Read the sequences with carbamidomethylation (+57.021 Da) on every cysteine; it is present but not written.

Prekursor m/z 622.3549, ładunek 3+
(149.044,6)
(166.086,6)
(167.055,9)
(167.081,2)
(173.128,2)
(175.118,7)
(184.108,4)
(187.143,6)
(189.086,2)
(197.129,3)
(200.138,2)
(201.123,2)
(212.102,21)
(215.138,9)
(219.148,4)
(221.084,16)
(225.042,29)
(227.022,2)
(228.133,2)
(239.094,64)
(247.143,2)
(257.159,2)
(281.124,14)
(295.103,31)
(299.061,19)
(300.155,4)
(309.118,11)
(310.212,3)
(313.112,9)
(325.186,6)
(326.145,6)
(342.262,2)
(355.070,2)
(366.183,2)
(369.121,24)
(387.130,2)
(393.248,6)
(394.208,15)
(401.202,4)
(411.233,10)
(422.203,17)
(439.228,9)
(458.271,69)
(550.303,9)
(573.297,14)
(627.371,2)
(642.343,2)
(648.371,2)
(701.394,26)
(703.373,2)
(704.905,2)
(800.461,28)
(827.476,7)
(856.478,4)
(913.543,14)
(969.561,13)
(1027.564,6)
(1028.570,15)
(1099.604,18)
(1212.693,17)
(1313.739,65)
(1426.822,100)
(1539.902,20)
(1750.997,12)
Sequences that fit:
1. GGPNIITLADIVKDPVSR (prob. 0.99)
Mods: none
Formula: C82H141N23O26
Mass error: +0.6 ppm
Matched intensity: 64%
Cleavages seen: 14 of 17
Ions assigned: 175.118 -> y1, 184.108 -> a3, 187.143 -> internal IT-CO, 197.129 -> internal PV, 200.138 -> internal NI-CO, 212.102 -> b3, 215.138 -> internal IT, 228.133 -> internal NI, 300.155 -> internal LAD, 309.118 -> b4-NH3, 325.186 -> internal PNI, 326.145 -> b4, 401.202 -> internal TLAD, 411.233 -> a5, 422.203 -> b5-NH3, 439.228 -> b5, 458.271 -> y4, 550.303 -> y10^2, 573.297 -> y5, 648.371 -> y12-H2O^2, 701.394 -> y6, 704.905 -> y13-H2O^2, 800.461 -> y7, 827.476 -> y15^2, 913.543 -> y8, 1028.570 -> y9, 1099.604 -> y10, 1212.693 -> y11, 1313.739 -> y12, 1426.822 -> y13, 1539.902 -> y14, 1750.997 -> y16

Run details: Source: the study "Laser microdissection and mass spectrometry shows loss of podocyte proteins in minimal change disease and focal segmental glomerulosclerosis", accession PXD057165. Organism of origin: Homo sapiens. Peptides were produced with trypsin as the protease. The instrument was Q Exactive.